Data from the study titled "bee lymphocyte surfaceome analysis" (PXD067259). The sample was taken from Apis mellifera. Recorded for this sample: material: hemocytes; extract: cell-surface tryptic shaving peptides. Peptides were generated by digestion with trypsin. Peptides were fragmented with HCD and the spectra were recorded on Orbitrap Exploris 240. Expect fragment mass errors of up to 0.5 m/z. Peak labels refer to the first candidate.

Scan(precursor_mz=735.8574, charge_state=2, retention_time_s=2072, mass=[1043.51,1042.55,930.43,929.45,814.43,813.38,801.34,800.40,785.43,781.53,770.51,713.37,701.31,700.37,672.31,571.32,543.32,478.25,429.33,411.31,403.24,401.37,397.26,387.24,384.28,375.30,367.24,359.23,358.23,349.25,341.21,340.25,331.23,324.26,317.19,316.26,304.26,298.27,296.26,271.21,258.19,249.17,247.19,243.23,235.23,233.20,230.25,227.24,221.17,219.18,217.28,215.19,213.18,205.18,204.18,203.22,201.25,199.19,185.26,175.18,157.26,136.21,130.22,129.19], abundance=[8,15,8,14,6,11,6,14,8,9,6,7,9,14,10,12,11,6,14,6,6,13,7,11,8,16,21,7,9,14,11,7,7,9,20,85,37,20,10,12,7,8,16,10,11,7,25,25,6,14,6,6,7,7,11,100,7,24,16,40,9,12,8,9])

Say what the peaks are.
a2 (175.18), b2 (203.22), y2-NH3 (213.18), y2 (230.25), b3-H2O (298.27), b3 (316.26), y3-H2O (349.25), y3 (367.24), a4 (401.37), b4-H2O (411.31), b4 (429.33), y4-NH3 (478.25), y6 (713.37), y7 (800.40), y7 M+1 (801.34), y8 (929.45), y8 M+1 (930.43), y9 (1042.55), y9 M+1 (1043.51)

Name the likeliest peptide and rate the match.
MALLLESSMQHPN
Confidence in the match: secure

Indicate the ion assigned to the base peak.
m/z 203.22: b2, the first 2 residues (MA), charge 1+.

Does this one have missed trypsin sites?
None present.

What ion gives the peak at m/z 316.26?
At m/z 316.26 the ion is b3, which denotes the first 3 residues (MAL), charge 1+.